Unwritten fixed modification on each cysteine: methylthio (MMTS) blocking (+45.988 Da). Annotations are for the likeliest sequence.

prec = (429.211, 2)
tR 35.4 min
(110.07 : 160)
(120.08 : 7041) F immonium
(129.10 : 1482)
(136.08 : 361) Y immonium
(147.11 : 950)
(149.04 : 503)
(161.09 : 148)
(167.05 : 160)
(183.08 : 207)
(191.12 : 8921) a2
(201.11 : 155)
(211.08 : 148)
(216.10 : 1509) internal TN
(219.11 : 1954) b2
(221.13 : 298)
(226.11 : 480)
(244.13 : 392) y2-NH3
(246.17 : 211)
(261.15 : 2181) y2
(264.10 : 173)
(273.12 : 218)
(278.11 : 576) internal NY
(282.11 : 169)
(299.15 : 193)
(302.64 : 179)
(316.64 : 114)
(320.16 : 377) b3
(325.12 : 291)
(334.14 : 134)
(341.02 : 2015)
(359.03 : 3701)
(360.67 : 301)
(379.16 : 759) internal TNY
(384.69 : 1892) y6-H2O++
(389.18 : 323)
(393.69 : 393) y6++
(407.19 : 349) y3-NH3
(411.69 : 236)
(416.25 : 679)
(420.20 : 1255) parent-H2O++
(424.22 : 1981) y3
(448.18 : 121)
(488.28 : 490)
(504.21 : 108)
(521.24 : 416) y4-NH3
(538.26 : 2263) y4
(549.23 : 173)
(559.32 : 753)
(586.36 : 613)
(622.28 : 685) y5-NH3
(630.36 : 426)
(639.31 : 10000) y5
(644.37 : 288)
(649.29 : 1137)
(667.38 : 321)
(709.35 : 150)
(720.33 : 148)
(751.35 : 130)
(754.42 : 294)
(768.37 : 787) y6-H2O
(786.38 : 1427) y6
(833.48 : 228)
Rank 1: AFTNYNK (near certain)
Modifications: none
Chemical formula: C39H56N10O12
Theoretical neutral mass: 856.4079 Da
Cleavages seen: 5 of 6
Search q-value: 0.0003
Order not fixed by the main ion series: N6-K7

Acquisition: Species: Paramecium triaurelia. Sample details: strain: 51; material: whole cells; time: about 1.5 h before onset of autogamy; extract: anti-FLAG immunoprecipitation. Cleavage enzyme: trypsin. Instrument of acquisition: LTQ Orbitrap Elite.